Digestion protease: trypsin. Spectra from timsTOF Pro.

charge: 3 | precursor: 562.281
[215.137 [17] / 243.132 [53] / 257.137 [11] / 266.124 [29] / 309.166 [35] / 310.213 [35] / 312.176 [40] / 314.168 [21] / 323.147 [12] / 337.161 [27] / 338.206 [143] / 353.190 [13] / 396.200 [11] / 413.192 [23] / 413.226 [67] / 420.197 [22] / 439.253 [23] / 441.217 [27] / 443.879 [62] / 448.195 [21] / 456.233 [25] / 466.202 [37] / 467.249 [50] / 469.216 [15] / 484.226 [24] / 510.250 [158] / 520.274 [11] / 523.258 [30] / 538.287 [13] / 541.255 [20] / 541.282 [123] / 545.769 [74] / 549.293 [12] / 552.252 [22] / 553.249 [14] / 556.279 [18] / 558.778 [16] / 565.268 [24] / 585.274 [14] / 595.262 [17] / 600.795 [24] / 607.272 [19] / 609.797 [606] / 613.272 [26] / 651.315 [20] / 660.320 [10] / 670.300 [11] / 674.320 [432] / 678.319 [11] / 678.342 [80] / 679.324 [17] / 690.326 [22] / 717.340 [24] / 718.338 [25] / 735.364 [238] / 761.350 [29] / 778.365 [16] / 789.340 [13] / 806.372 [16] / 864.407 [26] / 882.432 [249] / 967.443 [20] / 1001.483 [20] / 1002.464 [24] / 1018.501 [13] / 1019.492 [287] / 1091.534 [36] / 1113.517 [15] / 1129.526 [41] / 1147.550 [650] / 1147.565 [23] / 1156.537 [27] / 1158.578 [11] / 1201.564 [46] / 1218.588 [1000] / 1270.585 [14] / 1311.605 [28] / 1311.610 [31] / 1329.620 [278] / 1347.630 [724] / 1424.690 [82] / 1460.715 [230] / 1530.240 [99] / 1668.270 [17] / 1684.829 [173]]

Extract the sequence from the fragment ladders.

Precursor m/z 562.281 at 3+ works out to 1683.821 Da neutral mass.

y ions: C-terminus first, starting mass water plus a proton (19.018):
y2 312.176: +293.158 = tentatively H + R, order unknown
y3 413.226: +101.050 = T
y4 541.282: +128.056 = Q
y5 678.342: +137.060 = H
y6 735.364: +57.022 = G
y7 882.432: +147.068 = F
y8 1019.492: +137.060 = H
y? 1147.550: +128.058 = tentatively Q, or A + G, order unknown
y? 1218.588: +71.038 = A
y? 1347.630: +129.042 = E
y? 1460.715: +113.085 = L/I
Difference between MH+ and the last y ion: 224.11 = residues left unassigned

In the b series, reading runs from the N-terminus and begins at a proton (1.007):
b? 338.206: +337.199 = residues left unassigned
b? 467.249: +129.043 = E
b? 538.287: +71.038 = A

Together the steps give {224.11}LEA{128.058}HFGHQT{293.158}, with each open stretch written as its mass. L stands for leucine or isoleucine, which have the same mass.

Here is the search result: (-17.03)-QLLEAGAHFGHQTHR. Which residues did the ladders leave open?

The gap of 224.11 is (-17.03)-QL, calculated 224.116.
The gap of 128.058 is GA, calculated 128.059.
The gap of 293.158 is HR, calculated 293.160.
The peptide's calculated mass is 1683.823 Da.

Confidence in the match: 99%
Marked peaks:
* 215.137 = int. LE-CO
* 243.132 = int. LE
* 266.124 = int. HQ
* 310.213 = a3
* 312.176 = y2
* 314.168 = int. LEA
* 323.147 = int. GHQ
* 337.161 = int. AGAH
* 338.206 = b3
* 396.200 = y3-NH3
* 413.192 = int. GAHF
* 413.226 = y3
* 439.253 = a4
* 467.249 = b4
* 510.250 = y8++
* 520.274 = b5-H2O
* 538.287 = b5
* 541.282 = y4
* 545.769 = y9++
* 556.279 = prec-H2O+++
* 565.268 = y10-H2O++
* 600.795 = y11-H2O++
* 609.797 = y11++
* 674.320 = y12++
* 678.342 = y5
* 718.338 = y6-NH3
* 735.364 = y6
* 882.432 = y7
* 1001.483 = y8-H2O
* 1002.464 = y8-NH3
* 1019.492 = y8
* 1147.550 = y10
* 1201.564 = y11-NH3
* 1218.588 = y11
* 1329.620 = y12-H2O
* 1347.630 = y12
* 1460.715 = y13
* 1684.829 = prec